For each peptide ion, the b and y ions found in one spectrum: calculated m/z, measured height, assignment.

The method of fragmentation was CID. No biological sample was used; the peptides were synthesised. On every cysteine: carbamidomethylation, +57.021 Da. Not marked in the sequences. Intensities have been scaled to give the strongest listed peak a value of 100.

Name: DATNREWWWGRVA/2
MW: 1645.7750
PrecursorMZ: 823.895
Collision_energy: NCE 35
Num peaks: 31
288.119 1 b3
344.156 1 b6++
345.224 1 y3
402.162 2 b4
402.246 2 y4
437.196 1 b7++
530.236 1 b8++
545.267 1 y8++
558.263 2 b5
588.325 5 y5
623.275 2 b9++
623.317 2 y9++
651.786 1 b10++
680.339 1 y10++
687.306 4 b6
729.837 14 b11++
730.863 7 y11++
766.381 100 y12++
774.405 6 y6
779.371 6 b12++
873.385 3 b7
960.484 10 y7
1059.464 6 b8
1089.526 5 y8
1245.544 3 b9
1245.628 3 y9
1302.565 1 b10
1359.671 1 y10
1458.666 1 b11
1460.718 1 y11
1557.735 1 b12

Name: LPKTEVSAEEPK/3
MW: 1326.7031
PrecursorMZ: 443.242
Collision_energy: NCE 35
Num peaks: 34
147.113 2 y1
170.123 1 b3++
187.108 1 y3++
211.144 3 b2
220.647 1 b4++
244.166 23 y2
251.629 1 y4++
287.148 7 y5++
330.664 2 y6++
334.703 50 b6++
339.239 1 b3
373.208 5 y3
378.219 17 b7++
380.198 6 y7++
413.737 8 b8++
478.258 5 b9++
495.243 1 y9++
502.251 38 y4
542.780 22 b10++
559.290 24 y10++
569.329 14 b5
573.288 38 y5
591.306 2 b11++
607.817 100 y11++
660.320 62 y6
668.398 30 b6
755.430 4 b7
759.388 2 y7
826.467 1 b8
888.431 1 y8
955.509 1 b9
989.479 2 y9
1084.552 1 b10
1117.573 1 y10

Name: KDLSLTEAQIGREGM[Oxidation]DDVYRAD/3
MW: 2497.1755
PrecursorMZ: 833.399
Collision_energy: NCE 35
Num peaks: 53
244.129 2 b2
279.168 1 b5++
312.161 1 y5++
357.213 6 b3
361.183 2 y3
394.213 1 b7++
427.188 2 y7++
429.732 1 b8++
444.245 3 b4
500.706 1 y8++
524.246 3 y4
529.216 2 y9++
550.303 1 b10++
557.329 9 b5
578.814 1 b11++
623.315 33 y5
656.865 3 b12++
658.377 5 b6
671.788 2 y11++
700.299 20 y12++
721.386 7 b13++
738.342 29 y6
749.897 1 b14++
756.841 11 y13++
787.420 9 b7
820.870 7 y14++
853.369 3 y7
856.389 33 y15++
858.457 4 b8
880.928 20 b16++
920.910 27 y16++
938.441 23 b17++
971.434 79 y17++
986.515 4 b9
987.975 5 b18++
1000.404 1 y8
1027.976 36 y18++
1057.426 5 y9
1069.507 2 b19++
1071.492 59 y19++
1099.599 7 b10
1128.034 62 y20++
1147.558 1 b20++
1156.621 2 b11
1185.547 100 y21++
1186.468 42 y10
1312.722 1 b12
1342.569 1 y11
1399.591 1 y12
1498.786 1 b14
1512.675 1 y13
1645.821 1 b15
1711.770 1 y15

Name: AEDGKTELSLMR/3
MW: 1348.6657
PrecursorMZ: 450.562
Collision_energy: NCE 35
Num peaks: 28
175.119 2 y1
201.087 14 b2
210.125 1 y3++
251.119 1 b5++
253.641 2 y4++
306.159 5 y2
310.183 2 y5++
316.114 2 b3
366.164 3 b7++
373.135 3 b4
419.243 6 y3
422.706 15 b8++
466.222 2 b9++
489.276 1 y8++
501.230 5 b5
506.276 10 y4
517.787 8 y9++
522.764 2 b10++
575.300 100 y10++
588.284 1 b11++
602.278 5 b6
619.360 7 y5
639.822 4 y11++
731.321 4 b7
748.402 1 y6
844.405 2 b8
849.450 1 y7
931.437 1 b9

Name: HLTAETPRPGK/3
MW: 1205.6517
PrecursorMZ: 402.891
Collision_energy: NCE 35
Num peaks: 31
147.113 5 y1
151.097 1 y3++
204.134 1 y2
212.121 1 b4++
229.148 1 y4++
251.150 69 b2
276.642 4 b5++
277.674 34 y5++
301.187 12 y3
327.166 11 b6++
328.198 100 y6++
352.198 6 b3
375.693 1 b7++
392.719 7 y7++
423.235 16 b4
428.238 12 y8++
453.743 10 b8++
457.288 5 y4
478.762 79 y9++
502.270 2 b9++
530.780 30 b10++
535.304 61 y10++
552.278 85 b5
554.341 95 y5
653.325 8 b6
655.389 19 y6
750.378 1 b7
784.431 11 y7
855.468 3 y8
906.479 1 b8
956.516 1 y9

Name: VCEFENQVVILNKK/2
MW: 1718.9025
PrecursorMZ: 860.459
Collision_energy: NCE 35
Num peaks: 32
260.106 5 b2
275.208 4 y2
389.149 38 b3
389.251 38 y3
407.281 1 y7++
471.311 2 y8++
502.335 72 y4
528.332 2 y9++
536.217 10 b4
592.854 1 y10++
615.419 100 y5
665.260 13 b5
666.388 30 y11++
714.487 80 y6
730.909 41 y12++
779.303 10 b6
787.406 5 b13++
810.924 72 y13++
813.556 49 y7
907.361 20 b7
941.614 23 y8
1006.430 30 b8
1055.657 73 y9
1105.498 38 b9
1184.700 54 y10
1218.582 36 b10
1331.666 59 b11
1331.768 59 y11
1445.709 7 b12
1460.811 34 y12
1573.804 3 b13
1620.841 1 y13

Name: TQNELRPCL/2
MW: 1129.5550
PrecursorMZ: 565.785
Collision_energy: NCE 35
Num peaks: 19
230.114 33 b2
292.133 4 y2
344.156 3 b3
389.185 98 y3
394.210 1 y6++
420.222 2 b7++
451.232 1 y7++
473.199 19 b4
500.237 39 b8++
515.261 6 y8++
545.286 42 y4
586.283 9 b5
658.370 39 y5
742.384 100 b6
787.413 17 y6
839.437 1 b7
901.456 98 y7
999.468 1 b8
1029.515 1 y8

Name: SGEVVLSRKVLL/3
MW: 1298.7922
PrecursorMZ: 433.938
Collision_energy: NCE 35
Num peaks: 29
132.102 1 y1
145.061 9 b2
236.678 1 y4++
245.186 1 y2
274.103 9 b3
314.729 1 y5++
344.254 1 y3
358.245 4 y6++
373.172 4 b4
414.732 13 b8++
414.787 13 y7++
464.321 25 y8++
472.240 1 b5
472.349 1 y4
478.780 2 b9++
513.855 89 y9++
528.314 1 b10++
578.377 100 y10++
584.856 2 b11++
585.324 2 b6
606.887 24 y11++
628.450 1 y5
672.356 1 b7
715.482 1 y6
828.457 1 b8
828.567 1 y7
927.635 1 y8
956.552 1 b9
1026.703 1 y9

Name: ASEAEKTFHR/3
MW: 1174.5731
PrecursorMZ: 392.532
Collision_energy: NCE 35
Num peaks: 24
156.593 1 y2++
159.076 10 b2
175.119 5 y1
230.127 1 y3++
280.651 2 y4++
288.119 3 b3
308.650 1 b6++
312.178 3 y2
344.698 6 y5++
359.156 3 b4
359.174 3 b7++
409.219 7 y6++
432.709 2 b8++
444.738 28 y7++
459.246 18 y3
488.199 100 b5
501.238 9 b9++
509.259 70 y8++
552.775 44 y9++
560.294 2 y4
616.294 1 b6
688.389 1 y5
717.341 1 b7
888.469 1 y7

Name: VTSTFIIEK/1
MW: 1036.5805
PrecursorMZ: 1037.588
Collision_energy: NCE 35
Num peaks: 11
389.203 65 b4
389.239 65 y3
502.324 61 y4
536.271 25 b5
649.356 100 b6
649.392 100 y5
750.440 32 y6
762.440 37 b7
837.472 60 y7
891.482 27 b8
938.519 13 y8